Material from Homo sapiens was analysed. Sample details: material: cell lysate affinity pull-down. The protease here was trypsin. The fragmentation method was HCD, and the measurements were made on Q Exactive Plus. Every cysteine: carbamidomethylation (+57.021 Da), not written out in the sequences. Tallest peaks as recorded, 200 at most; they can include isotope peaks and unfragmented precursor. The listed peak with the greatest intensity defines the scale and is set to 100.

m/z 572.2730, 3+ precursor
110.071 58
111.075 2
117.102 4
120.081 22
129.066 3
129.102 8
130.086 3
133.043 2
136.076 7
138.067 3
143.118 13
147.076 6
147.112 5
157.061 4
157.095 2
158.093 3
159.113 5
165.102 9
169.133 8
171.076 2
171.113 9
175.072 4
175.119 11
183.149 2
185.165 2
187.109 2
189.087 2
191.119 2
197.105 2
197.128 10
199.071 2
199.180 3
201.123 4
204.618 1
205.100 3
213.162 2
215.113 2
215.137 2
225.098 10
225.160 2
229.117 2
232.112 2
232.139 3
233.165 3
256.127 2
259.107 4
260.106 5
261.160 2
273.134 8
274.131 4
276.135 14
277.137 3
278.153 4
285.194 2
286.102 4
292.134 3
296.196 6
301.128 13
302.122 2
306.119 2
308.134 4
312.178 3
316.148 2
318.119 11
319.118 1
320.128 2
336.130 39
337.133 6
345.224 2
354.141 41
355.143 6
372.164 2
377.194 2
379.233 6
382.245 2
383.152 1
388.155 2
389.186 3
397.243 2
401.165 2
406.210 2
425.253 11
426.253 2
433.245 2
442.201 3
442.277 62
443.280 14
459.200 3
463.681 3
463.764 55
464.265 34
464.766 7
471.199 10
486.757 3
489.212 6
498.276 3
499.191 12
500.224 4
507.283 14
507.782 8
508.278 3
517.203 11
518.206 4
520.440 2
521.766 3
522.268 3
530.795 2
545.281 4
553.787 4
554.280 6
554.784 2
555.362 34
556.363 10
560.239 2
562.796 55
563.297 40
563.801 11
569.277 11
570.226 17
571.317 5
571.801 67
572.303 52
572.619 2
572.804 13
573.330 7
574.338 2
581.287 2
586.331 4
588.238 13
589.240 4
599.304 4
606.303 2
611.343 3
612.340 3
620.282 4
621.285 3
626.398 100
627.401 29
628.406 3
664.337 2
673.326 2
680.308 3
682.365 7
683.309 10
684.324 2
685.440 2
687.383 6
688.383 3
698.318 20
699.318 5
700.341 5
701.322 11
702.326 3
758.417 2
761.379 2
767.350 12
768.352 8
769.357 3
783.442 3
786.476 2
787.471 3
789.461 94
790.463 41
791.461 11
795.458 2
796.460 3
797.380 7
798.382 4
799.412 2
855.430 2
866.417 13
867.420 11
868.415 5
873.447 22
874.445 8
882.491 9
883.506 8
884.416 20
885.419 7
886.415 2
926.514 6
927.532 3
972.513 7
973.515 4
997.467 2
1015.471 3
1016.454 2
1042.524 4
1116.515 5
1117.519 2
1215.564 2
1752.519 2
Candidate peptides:
- SSEPVVTMSVEYQMK - fairly confident, 90%
Modifications: none; Chemical formula: C73H119N17O26S2; Share of listed intensity explained: 10%; Backbone bonds with an ion: 12 of 14; Protein match: Protein SON (SON, P18583); Position in protein: 259-273; Taxon: Homo sapiens; Neutral mass: 1713.797 Da; Stretches of unproven order: E3-P4
Annotated peaks:
  129.10 y1-H2O
  130.09 y1-NH3
  136.08 imm. Y
  147.08 a2
  147.11 y1
  157.06 b2-H2O
  175.07 b2
  278.15 y2
  286.10 b3-H2O
  383.15 b4-H2O
  389.19 y3-NH3
  401.17 b4
  406.21 y3
  569.28 y4
  581.29 b6-H2O
  599.30 b6
  680.31 y5-H2O
  698.32 y5
  699.32 y5 M+1
  700.34 b7
  797.38 y6
  798.38 y6 M+1
  866.42 y7-H2O
  867.42 y7-H2O M+1
  884.42 y7
  885.42 y7 M+1
  1015.47 y8
  1116.52 y9
  1117.52 y9 M+1
  1215.56 y10